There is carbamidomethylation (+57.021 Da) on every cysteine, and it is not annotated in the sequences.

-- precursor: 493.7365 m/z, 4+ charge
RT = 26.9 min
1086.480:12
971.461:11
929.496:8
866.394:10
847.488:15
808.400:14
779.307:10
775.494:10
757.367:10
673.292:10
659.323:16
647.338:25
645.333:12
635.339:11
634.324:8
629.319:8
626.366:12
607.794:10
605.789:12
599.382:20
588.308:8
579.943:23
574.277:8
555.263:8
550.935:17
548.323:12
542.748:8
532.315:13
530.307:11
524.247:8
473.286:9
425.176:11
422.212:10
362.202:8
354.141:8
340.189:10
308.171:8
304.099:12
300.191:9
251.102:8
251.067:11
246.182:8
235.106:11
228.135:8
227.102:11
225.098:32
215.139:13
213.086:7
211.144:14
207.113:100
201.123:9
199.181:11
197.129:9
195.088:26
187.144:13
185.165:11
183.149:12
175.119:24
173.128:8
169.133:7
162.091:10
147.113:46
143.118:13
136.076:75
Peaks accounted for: [(147.113, "y1+ +K"), (246.182, "y2+ +V"), (197.129, "y3++ +F"), (530.307, "y4+ +H"), (645.333, "y5+ +D"), (808.400, "y6+ +Y"), (971.461, "y7+ +Y"), (1086.480, "y8+ +D"), (607.794, "y9++ +K"), (757.367, "y12++ +EAV"), (550.935, "y13+++ +H"), (579.943, "y14+++ +S"), (235.106, "b2+ +SF"), (207.113, "a2+"), (354.141, "internal SHE"), (425.176, "internal SHEA"), (136.076, "Y immonium")]
Ranking:
1. SFSHEAVKDYYDHFVK [99%]
Modified residues: none | Molecular formula: C92H126N22O27 | Calculated monoisotopic mass: 1970.9163 Da | Share of listed intensity explained: 41% | Backbone bonds with an ion: 12 of 15 | Measured neutral mass: 1970.917 Da | Order not shown by the fragments: S1-F2, E5-V7
Looks chimeric with: GHINSDEIKDTIDGLNTK (4+), giving b2+ 195.088, b3+ 308.171, y3+ 362.202, b4+ 422.212, y6+ 647.338, b8+ 866.394

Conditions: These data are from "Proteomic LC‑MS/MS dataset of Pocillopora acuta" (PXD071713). Species sampled: Pocillopora acuta. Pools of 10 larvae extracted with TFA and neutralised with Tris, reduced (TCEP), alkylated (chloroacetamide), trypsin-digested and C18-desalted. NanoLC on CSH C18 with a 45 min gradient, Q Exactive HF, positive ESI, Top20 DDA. Recorded for this sample: material: whole larvae (pool of 10); time: planula larva. The protein sample was treated with trypsin for digestion. Instrument: Q Exactive HF, HCD.